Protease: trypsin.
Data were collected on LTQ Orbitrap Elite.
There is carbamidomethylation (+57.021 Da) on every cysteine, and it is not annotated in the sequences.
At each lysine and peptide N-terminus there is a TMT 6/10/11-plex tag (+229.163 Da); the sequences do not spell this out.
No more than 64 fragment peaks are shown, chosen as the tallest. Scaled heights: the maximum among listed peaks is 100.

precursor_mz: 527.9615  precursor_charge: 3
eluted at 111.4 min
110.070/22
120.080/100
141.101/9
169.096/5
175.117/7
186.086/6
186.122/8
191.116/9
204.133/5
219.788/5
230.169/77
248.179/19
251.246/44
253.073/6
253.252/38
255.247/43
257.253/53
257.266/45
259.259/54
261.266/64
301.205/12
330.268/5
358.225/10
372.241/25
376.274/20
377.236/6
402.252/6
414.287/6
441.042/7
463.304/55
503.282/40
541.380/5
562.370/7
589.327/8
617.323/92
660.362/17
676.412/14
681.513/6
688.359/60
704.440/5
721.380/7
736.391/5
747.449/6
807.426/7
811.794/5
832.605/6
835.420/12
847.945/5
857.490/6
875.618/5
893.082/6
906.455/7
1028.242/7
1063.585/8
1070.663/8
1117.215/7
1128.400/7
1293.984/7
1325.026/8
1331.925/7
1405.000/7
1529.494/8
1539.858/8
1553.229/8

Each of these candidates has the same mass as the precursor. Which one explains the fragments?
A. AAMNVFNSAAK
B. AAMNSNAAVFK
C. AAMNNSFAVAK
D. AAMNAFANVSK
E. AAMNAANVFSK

Pick D, AAMNAFANVSK.

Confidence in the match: confident, 99%
Assignments: 120.080: imm. F, 230.169: cleaved tag, 301.205: b1, 372.241: b2, 376.274: y1, 463.304: y2, 503.282: b3, 562.370: y3, 589.327: a4, 617.323: b4, 660.362: a5, 676.412: y4, 688.359: b5, 747.449: y5, 807.426: a6, 835.420: b6, 906.455: b7